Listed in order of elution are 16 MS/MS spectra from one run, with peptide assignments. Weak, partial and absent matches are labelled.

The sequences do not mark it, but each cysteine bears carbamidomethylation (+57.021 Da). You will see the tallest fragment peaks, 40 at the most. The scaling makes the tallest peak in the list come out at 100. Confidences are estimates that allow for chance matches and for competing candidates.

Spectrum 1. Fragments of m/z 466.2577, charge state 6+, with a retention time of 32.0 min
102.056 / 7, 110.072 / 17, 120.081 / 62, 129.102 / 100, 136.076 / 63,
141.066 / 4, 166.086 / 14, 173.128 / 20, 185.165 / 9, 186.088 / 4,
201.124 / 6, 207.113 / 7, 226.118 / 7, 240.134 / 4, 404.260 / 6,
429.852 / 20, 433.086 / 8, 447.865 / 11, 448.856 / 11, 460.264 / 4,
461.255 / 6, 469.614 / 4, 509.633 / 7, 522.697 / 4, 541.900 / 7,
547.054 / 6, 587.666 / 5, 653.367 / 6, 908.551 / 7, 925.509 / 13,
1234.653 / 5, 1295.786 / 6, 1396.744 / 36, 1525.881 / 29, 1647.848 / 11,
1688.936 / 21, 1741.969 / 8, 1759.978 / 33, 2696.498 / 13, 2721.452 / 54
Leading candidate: ANKFEDKTVAYTEKKMTSGKIKKF
Confidence: 0.90
Formula: C126H206N32O37S | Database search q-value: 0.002 | Observed mass: 2791.503 Da
Interpreted peaks: 102.056 -> immonium E; 120.081 -> immonium F; 136.076 -> immonium Y; 166.086 -> y1; 173.128 -> internal TV-CO; 186.088 -> b2; 201.124 -> internal TV; 404.260 -> y7++; 461.255 -> b4; 908.551 -> y8; 1295.786 -> y11; 1525.881 -> y13; 1688.936 -> y14; 1741.969 -> y15-H2O; 1759.978 -> y15; 2721.452 -> y23

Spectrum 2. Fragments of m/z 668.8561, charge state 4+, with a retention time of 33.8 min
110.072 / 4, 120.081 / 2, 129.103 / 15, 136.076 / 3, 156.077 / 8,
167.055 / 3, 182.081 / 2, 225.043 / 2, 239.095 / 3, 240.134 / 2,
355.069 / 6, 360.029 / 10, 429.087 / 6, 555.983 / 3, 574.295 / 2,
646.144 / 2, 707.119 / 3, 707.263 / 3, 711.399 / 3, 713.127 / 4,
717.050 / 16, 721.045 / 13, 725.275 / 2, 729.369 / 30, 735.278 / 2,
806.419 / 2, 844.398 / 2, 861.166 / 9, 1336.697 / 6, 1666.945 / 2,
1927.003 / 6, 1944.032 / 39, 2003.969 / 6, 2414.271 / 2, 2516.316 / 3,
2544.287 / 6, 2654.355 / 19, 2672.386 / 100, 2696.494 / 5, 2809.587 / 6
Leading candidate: KEQGVLKDFLKNHKYDPGQKYH
Confidence: 0.60
Other candidates: something else 0.40
Observed mass: 2671.395 Da
Interpreted peaks: 110.072 -> immonium H; 120.081 -> immonium F; 136.076 -> immonium Y; 156.077 -> y1; 240.134 -> b2-H2O; 555.983 -> b14+++; 574.295 -> internal PGQKY; 729.369 -> y6; 844.398 -> y7; 1336.697 -> precursor++; 1927.003 -> b16-NH3; 1944.032 -> b16; 2544.287 -> y21; 2672.386 -> precursor

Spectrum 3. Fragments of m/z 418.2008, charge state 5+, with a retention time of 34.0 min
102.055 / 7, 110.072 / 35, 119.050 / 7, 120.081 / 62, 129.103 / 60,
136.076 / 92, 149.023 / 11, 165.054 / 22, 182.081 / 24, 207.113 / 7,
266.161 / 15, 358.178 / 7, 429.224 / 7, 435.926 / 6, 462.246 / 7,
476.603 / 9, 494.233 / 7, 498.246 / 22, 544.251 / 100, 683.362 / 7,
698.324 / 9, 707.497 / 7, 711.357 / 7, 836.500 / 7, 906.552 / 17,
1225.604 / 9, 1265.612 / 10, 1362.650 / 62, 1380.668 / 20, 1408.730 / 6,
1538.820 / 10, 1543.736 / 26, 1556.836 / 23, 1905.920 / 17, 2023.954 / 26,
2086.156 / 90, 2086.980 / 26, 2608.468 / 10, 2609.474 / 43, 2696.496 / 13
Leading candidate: HKYDPGQKYHFGKFGDY
Confidence: 0.90
Formula: C99H131N25O26 | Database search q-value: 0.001 | Observed mass: 2085.968 Da
Interpreted peaks: 110.072 -> immonium H; 120.081 -> immonium F; 136.076 -> immonium Y; 182.081 -> y1; 266.161 -> b2; 429.224 -> b3; 544.251 -> b4; 698.324 -> b6; 711.357 -> internal PGQKYH; 1543.736 -> y13; 1905.920 -> b16; 2086.980 -> precursor

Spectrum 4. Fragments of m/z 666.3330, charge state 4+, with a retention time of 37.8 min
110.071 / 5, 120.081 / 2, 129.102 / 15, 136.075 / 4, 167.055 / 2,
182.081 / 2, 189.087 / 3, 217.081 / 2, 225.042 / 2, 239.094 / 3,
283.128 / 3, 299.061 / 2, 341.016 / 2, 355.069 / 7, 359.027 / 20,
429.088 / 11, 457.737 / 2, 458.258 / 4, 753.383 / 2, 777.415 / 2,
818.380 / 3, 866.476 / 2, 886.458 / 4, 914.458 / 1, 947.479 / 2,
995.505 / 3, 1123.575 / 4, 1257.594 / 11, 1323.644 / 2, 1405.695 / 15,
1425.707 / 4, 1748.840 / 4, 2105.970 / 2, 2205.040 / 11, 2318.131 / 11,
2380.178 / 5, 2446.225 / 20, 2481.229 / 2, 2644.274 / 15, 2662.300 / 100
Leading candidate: SEKIVYGHLDDPANQEIERGKTY
Confidence: 0.99
Formula: C116H180N32O40 | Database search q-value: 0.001 | Observed mass: 2661.303 Da
Interpreted peaks: 110.071 -> immonium H; 136.075 -> immonium Y; 182.081 -> y1; 189.087 -> a2; 217.081 -> b2; 283.128 -> y2; 457.737 -> b8++; 458.258 -> b4; 753.383 -> y6; 777.415 -> b7; 818.380 -> y14++; 866.476 -> y7; 914.458 -> b8; 995.505 -> y8; 1123.575 -> y9; 1257.594 -> b11; 1405.695 -> y12; 1425.707 -> b13; 1748.840 -> y15; 2105.970 -> y18; 2205.040 -> y19; 2318.131 -> y20; 2380.178 -> b21; 2446.225 -> y21; 2481.229 -> b22; 2662.300 -> precursor

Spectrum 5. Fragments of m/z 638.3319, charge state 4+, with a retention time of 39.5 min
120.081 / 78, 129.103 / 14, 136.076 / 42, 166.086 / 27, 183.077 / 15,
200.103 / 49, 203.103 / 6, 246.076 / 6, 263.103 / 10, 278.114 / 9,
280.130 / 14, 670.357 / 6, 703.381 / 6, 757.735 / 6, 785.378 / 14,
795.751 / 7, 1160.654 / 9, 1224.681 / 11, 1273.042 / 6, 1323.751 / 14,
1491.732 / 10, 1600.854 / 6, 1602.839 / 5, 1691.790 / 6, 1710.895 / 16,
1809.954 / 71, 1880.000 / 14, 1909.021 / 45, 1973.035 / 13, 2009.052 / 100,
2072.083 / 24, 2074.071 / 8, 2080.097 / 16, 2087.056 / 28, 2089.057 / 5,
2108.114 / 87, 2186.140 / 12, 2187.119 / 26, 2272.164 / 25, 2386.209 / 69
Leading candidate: AQVGGEKDLRRAKDINQEVYNF
Confidence: 0.90
Formula: C110H176N34O36 | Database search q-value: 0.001 | Observed mass: 2549.298 Da
Interpreted peaks: 120.081 -> immonium F; 136.076 -> immonium Y; 166.086 -> y1; 183.077 -> b2-NH3; 200.103 -> b2; 263.103 -> y2-NH3; 278.114 -> internal YN; 280.130 -> y2; 670.357 -> b7; 703.381 -> b19+++; 757.735 -> b20+++; 785.378 -> b8; 795.751 -> b21+++; 1880.000 -> b17; 2009.052 -> b18; 2108.114 -> b19

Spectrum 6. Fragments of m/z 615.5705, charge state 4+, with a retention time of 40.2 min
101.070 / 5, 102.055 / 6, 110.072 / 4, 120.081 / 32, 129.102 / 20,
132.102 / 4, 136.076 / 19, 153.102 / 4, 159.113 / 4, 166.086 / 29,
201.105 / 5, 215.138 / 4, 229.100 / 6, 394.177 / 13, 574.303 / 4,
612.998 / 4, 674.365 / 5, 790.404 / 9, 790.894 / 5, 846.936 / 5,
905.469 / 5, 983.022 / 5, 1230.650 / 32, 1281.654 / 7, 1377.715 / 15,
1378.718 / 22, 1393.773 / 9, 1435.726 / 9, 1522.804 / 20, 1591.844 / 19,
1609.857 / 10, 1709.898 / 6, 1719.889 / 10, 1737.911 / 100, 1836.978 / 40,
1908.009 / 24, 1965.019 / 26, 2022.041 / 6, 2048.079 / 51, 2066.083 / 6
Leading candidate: GVLNRKRGHVFEESQVAGTPMF
Confidence: 0.90
Formula: C108H171N33O31S | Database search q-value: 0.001 | Observed mass: 2458.253 Da
Interpreted peaks: 101.070 -> immonium Q; 102.055 -> immonium E; 110.072 -> immonium H; 120.081 -> immonium F; 129.102 -> a2; 166.086 -> y1; 201.105 -> internal PM-CO; 229.100 -> internal PM; 394.177 -> y3; 612.998 -> b16+++; 983.022 -> b18++; 1393.773 -> b12; 1522.804 -> b13; 1591.844 -> b14-H2O; 1609.857 -> b14; 1719.889 -> b15-H2O; 1737.911 -> b15; 1836.978 -> b16; 1908.009 -> b17; 1965.019 -> b18; 2048.079 -> b19-H2O; 2066.083 -> b19

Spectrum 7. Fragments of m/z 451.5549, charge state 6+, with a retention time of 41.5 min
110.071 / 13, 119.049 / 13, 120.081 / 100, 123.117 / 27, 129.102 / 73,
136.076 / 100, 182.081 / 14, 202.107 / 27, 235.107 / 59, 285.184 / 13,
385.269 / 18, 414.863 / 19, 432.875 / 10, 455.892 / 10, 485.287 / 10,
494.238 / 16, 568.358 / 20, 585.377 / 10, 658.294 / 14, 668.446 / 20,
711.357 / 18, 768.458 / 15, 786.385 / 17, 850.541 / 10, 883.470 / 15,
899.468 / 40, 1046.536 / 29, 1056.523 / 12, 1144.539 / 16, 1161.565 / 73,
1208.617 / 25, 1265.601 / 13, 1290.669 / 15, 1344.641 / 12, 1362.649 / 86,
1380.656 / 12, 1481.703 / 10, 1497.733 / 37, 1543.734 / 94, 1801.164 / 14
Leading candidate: DFLKNHKYDPGQKYHFGKFGDY
Confidence: 0.60
Other candidates: something else 0.40
Observed mass: 2703.286 Da
Interpreted peaks: 110.071 -> immonium H; 120.081 -> immonium F; 136.076 -> immonium Y; 182.081 -> y1; 235.107 -> a2; 711.357 -> internal PGQKYH; 883.470 -> b7; 1046.536 -> b8; 1144.539 -> b9-NH3; 1161.565 -> b9; 1543.734 -> y13

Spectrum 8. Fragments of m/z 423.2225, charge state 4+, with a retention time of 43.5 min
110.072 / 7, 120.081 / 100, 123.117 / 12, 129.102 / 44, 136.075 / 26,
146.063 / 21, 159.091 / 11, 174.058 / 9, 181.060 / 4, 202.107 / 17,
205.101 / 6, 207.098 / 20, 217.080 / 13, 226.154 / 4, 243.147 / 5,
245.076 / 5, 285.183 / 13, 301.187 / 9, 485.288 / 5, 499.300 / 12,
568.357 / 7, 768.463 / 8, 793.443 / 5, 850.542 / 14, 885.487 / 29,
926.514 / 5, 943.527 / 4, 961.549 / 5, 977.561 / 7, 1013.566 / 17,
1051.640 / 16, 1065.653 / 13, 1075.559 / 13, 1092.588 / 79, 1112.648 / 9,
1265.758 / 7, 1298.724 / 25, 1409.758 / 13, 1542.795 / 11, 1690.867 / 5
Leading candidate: FDEWVKPKDMLGPK
Confidence: 0.90
Formula: C79H120N18O21S | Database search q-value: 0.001 | Observed mass: 1688.861 Da
Interpreted peaks: 120.081 -> immonium F; 129.102 -> y1-H2O; 159.091 -> immonium W; 226.154 -> y2-H2O; 301.187 -> y3; 885.487 -> y8; 1112.648 -> y10; 1298.724 -> y11; 1409.758 -> y12-H2O; 1542.795 -> y13

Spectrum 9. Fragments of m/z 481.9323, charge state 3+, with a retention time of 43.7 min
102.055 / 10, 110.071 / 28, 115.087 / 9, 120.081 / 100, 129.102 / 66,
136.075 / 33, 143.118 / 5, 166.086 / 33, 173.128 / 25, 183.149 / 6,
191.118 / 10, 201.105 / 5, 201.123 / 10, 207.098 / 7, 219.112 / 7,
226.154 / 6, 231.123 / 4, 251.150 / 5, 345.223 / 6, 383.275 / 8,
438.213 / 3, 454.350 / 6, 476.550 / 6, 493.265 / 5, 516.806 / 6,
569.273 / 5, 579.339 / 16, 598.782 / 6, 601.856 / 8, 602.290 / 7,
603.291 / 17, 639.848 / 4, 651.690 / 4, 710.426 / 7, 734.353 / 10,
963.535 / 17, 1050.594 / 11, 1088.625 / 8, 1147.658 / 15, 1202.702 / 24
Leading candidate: FALKHLPKDPMF
Confidence: 0.90
Formula: C70H106N16O15S | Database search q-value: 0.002 | Observed mass: 1442.775 Da
Interpreted peaks: 110.071 -> immonium H; 120.081 -> immonium F; 166.086 -> y1; 191.118 -> a2; 201.105 -> b2-H2O; 219.112 -> b2; 226.154 -> internal PK; 251.150 -> internal HL; 516.806 -> b9-H2O++; 569.273 -> internal PKDPM; 579.339 -> b5-H2O; 639.848 -> b11++; 710.426 -> b6; 734.353 -> y6; 1050.594 -> b9; 1147.658 -> b10

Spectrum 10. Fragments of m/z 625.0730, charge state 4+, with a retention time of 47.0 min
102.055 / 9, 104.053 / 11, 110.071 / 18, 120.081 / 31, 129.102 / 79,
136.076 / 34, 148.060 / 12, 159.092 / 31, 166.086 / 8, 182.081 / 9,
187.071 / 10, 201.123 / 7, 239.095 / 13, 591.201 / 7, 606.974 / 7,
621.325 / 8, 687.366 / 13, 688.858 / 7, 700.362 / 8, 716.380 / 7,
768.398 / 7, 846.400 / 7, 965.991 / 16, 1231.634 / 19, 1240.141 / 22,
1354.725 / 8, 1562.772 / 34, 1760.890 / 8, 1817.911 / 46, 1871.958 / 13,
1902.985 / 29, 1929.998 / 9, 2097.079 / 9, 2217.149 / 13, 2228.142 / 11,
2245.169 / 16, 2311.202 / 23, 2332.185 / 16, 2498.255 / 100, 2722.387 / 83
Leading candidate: GEMKTSGLRGRGGAGFPTGLKWSF
Confidence: 0.90
Formula: C111H173N33O31S | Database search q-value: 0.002 | Observed mass: 2496.263 Da
Interpreted peaks: 102.055 -> immonium E; 104.053 -> immonium M; 120.081 -> immonium F; 159.092 -> immonium W; 166.086 -> y1; 187.071 -> b2; 965.991 -> b20++; 1562.772 -> b16; 1760.890 -> b18; 1817.911 -> b19; 2228.142 -> b22-NH3; 2245.169 -> b22; 2311.202 -> y22; 2332.185 -> b23

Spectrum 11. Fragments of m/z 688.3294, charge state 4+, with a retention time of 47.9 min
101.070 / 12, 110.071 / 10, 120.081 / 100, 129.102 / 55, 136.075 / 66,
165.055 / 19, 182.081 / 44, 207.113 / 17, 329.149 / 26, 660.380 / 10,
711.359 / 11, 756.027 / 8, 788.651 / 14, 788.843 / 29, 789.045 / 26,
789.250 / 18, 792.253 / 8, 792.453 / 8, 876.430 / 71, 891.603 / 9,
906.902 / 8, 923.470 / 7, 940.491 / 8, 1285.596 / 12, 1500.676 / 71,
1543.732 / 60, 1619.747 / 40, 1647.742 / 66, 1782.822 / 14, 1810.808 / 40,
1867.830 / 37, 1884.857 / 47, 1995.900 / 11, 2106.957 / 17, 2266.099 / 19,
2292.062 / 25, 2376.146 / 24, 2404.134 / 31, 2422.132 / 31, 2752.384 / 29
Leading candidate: SFTGSRSSFRGDTNFYGKQGIQFY
Confidence: 0.90
Formula: C124H176N34O38 | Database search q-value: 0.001 | Observed mass: 2749.288 Da
Interpreted peaks: 101.070 -> immonium Q; 120.081 -> immonium F; 136.075 -> immonium Y; 182.081 -> y1; 207.113 -> a2; 329.149 -> y2; 923.470 -> y8-NH3; 940.491 -> y8; 1285.596 -> b12; 1500.676 -> b14; 1619.747 -> y14-H2O; 1647.742 -> b15; 1782.822 -> a16; 1810.808 -> b16; 1867.830 -> b17; 1995.900 -> b18; 2106.957 -> b19-NH3; 2404.134 -> b22-H2O; 2422.132 -> b22

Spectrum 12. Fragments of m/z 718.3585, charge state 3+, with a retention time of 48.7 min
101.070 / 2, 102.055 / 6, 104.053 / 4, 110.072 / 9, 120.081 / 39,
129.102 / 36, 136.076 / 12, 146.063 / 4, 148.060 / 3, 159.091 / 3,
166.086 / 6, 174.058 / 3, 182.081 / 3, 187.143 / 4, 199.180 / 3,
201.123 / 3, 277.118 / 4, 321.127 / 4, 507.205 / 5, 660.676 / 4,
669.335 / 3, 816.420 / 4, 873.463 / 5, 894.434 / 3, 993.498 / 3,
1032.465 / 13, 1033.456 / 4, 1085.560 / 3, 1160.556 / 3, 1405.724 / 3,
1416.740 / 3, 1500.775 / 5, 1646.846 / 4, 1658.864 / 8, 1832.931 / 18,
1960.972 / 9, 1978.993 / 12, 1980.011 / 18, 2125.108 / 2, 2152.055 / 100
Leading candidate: (ac)-MFSSSAKIVKPNGEKPDEF
Confidence: 0.99
Formula: C96H149N23O31S | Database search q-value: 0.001 | Observed mass: 2152.054 Da
Interpreted peaks: 102.055 -> immonium E; 104.053 -> immonium M; 120.081 -> immonium F; 146.063 -> a1; 166.086 -> y1; 174.058 -> b1; 277.118 -> y2-H2O; 321.127 -> b2; 507.205 -> y4; 660.676 -> y18+++; 873.463 -> y16++; 894.434 -> b8; 993.498 -> b9; 1032.465 -> y9; 1160.556 -> y10; 1500.775 -> b14-H2O; 1646.846 -> b15; 1658.864 -> y15; 1832.931 -> y17; 1980.011 -> y18

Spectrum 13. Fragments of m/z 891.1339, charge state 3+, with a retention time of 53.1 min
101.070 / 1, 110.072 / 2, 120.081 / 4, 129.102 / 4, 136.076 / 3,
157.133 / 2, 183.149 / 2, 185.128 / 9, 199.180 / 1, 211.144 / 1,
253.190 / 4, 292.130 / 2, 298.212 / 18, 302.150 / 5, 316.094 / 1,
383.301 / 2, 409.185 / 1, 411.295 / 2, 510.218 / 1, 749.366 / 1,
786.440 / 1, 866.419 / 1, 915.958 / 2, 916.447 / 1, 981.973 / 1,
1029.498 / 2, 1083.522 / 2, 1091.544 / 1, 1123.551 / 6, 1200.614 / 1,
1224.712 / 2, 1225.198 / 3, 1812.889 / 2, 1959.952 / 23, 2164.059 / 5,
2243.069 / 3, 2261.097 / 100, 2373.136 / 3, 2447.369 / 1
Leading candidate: LALLPPDAEGPHGQFVQDKKVEPW
Confidence: 0.90
Formula: C124H187N31O35 | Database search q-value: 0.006 | Observed mass: 2670.380 Da
Interpreted peaks: 101.070 -> immonium Q; 110.072 -> immonium H; 120.081 -> immonium F; 157.133 -> a2; 183.149 -> internal LP-CO; 185.128 -> b2; 211.144 -> internal LP; 298.212 -> b3; 302.150 -> y2; 383.301 -> a4; 411.295 -> b4; 510.218 -> internal PPDAE; 2164.059 -> y19; 2243.069 -> y20-H2O; 2261.097 -> y20

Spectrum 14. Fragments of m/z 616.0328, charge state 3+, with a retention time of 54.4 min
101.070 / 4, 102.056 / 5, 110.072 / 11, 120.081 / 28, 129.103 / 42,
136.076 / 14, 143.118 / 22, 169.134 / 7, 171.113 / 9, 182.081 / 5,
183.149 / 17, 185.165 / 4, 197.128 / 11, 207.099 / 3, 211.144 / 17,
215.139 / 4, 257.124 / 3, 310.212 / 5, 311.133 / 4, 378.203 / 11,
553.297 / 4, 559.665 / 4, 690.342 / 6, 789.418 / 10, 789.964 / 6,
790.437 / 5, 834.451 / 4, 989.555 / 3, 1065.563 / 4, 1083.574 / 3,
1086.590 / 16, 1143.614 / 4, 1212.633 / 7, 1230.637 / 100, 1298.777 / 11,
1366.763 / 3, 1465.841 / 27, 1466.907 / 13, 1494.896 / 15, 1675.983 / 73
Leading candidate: AVPLVSLGFKTVKQPVY
Confidence: 0.90
Formula: C89H144N20O22 | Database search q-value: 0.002 | Observed mass: 1845.077 Da
Interpreted peaks: 101.070 -> immonium Q; 120.081 -> immonium F; 136.076 -> immonium Y; 143.118 -> a2; 171.113 -> b2; 182.081 -> y1; 310.212 -> internal VPL; 378.203 -> y3; 789.964 -> y14++; 1366.763 -> y12; 1465.841 -> y13; 1675.983 -> y15

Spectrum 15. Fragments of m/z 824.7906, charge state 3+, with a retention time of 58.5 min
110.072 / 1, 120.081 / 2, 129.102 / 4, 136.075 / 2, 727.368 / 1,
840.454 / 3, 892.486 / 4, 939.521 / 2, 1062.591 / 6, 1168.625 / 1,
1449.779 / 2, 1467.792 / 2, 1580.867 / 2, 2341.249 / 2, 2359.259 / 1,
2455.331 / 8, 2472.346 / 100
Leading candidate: (ac)-SSSRPVALVTGANKGIGFAITRDL
Confidence: 0.90
Formula: C108H182N32O34 | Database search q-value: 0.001 | Observed mass: 2471.350 Da
Interpreted peaks: 120.081 -> immonium F; 727.368 -> b7; 840.454 -> b8; 892.486 -> y8; 939.521 -> b9; 1062.591 -> y10; 1168.625 -> b12; 1449.779 -> b15-H2O; 1467.792 -> b15; 1580.867 -> b16; 2341.249 -> b23; 2472.346 -> precursor

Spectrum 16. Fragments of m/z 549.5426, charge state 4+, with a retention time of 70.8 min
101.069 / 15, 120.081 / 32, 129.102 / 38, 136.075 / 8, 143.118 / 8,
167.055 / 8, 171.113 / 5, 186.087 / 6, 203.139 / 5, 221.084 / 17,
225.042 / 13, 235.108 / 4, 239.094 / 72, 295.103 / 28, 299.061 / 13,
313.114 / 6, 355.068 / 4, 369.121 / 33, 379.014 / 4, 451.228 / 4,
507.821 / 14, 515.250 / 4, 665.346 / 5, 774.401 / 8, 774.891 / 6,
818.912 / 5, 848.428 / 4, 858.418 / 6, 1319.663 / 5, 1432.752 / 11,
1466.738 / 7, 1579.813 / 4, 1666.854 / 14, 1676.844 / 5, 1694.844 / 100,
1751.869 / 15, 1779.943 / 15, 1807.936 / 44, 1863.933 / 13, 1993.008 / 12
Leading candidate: LDKPDEWHKGLLDFLQGLA
Confidence: 0.90
Formula: C102H155N25O29 | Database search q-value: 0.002 | Observed mass: 2194.141 Da
Interpreted peaks: 101.069 -> immonium Q; 120.081 -> immonium F; 203.139 -> y2; 774.401 -> b13++; 1319.663 -> b11; 1432.752 -> b12; 1666.854 -> a14; 1676.844 -> b14-H2O; 1694.844 -> b14; 1779.943 -> a15; 1807.936 -> b15; 1993.008 -> b17

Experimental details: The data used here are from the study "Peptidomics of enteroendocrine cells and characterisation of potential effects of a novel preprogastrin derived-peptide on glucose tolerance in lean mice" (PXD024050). The origin of the sample is Mus musculus. Keep in mind that nobody digested this sample with a protease before measuring it. MS/MS acquired on Q Exactive.